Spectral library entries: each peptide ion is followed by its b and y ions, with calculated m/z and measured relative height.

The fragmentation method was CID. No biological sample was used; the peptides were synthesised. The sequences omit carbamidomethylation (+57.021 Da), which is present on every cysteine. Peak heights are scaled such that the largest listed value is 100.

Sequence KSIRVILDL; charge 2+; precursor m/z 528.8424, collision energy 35
243.163 3 b4 2+
247.129 12 y2
349.240 10 b6 2+
360.213 4 y3
405.782 32 b7 2+
463.295 100 b8 2+
464.795 2 y8 2+
473.297 4 y4
485.319 9 b4
572.365 2 y5
584.388 5 b5
697.472 28 b6
728.466 5 y6
810.556 25 b7
841.551 8 y7
925.583 9 b8
928.583 44 y8

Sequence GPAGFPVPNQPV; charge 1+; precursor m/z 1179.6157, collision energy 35
430.208 4 b5
527.261 8 b6
554.293 96 y5
626.330 66 b7
653.362 2 y6
723.382 8 b8
750.414 71 y7
837.425 18 b9
897.483 16 y8
954.504 37 y9
965.484 100 b10
1025.542 6 y10
1062.537 11 b11
1122.594 7 y11

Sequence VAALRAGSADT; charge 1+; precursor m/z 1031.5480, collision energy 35
511.335 3 b5
797.463 3 b9
861.442 1 y9
912.490 100 b10